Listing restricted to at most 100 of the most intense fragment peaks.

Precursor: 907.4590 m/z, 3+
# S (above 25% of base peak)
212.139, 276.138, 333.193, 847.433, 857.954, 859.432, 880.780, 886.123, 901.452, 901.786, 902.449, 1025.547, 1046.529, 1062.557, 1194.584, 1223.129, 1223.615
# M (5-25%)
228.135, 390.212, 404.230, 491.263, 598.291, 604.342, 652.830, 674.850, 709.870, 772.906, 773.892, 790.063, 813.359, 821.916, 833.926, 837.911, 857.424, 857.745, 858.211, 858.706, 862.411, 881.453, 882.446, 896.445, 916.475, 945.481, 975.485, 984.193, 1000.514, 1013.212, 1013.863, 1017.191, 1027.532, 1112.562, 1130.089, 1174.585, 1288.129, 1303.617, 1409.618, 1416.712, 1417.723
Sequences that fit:
1) M(+15.99)KGELEQTKDKLEQAQNELSAWK - secure, 99%
Elemental formula: C116H190N32O41S
Monoisotopic mass: 2719.3487 Da
Mass error: +2.4 ppm
Explained intensity: 52%
Backbone bonds with an ion: 13 of 22
Species: Homo sapiens
Neutral mass: 2719.355 Da
Peak identities:
886.123	prec-64(3+)
901.786	prec-17(3+)
1223.129	y21(2+)
901.452	prec-18(3+)
1046.529	y9
1194.584	b21(2+)
333.193	y2
276.138	b2
212.139	b2-64
847.433	y7
975.485	y8
837.911	b14(2+)
652.830	b11(2+)
1303.617	y11
772.906	y13(2+)
1174.585	y10
404.230	y3
773.892	b13(2+)
1112.562	b10-64
1417.723	b12
604.342	y5
491.263	y4
1130.089	y19(2+)
1000.514	y17-17(2+)
1416.712	y12
821.916	y14-17(2+)

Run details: Source species: Homo sapiens. Digestion protease: trypsin. How were the ions fragmented? By HCD.